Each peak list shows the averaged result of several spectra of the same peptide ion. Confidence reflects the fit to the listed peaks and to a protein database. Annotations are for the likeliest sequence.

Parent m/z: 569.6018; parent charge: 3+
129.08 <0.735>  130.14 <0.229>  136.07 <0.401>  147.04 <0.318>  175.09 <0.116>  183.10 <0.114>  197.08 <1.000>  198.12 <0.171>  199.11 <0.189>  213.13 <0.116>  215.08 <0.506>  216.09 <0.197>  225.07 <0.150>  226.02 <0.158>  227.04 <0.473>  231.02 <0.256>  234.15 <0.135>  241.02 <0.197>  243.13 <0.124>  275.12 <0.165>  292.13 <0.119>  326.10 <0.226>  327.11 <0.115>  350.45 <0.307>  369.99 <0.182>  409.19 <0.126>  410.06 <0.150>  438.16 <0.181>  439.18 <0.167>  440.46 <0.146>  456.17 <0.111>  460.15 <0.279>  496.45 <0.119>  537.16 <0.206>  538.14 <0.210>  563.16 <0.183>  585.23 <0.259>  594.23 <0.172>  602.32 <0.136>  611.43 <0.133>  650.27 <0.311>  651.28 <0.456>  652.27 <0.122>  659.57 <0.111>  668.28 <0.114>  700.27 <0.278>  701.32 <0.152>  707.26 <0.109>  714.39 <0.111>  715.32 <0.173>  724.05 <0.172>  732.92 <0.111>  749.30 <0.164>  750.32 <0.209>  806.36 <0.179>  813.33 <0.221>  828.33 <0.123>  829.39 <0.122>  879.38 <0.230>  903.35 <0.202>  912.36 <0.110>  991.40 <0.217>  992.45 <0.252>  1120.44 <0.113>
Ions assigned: y1 = 147.04; y2 = 275.12; y3 = 438.16; y4 = 585.23; y5 = 714.39; y6 = 828.33; y7 = 991.40; y7++ = 496.45; y8 = 1120.44; y9++ = 611.43; y10++ = 668.28; y11++ = 732.92; b2 = 243.13; b7 = 879.38; y1-H2O = 129.08; b2-H2O = 225.07; a2 = 215.08; imm(Y) = 136.07
Ranked matches:
* EIENTEYNEFYKK [99%]
Molecular formula: C77H111N17O27; Matched intensity: 30%; Bond coverage: 11 of 12; Residues the ladder does not order: E1-I2

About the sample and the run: Source organism: Zea mays. The experiment used HCD for fragmentation. Expect fragment mass errors of up to 0.5 m/z.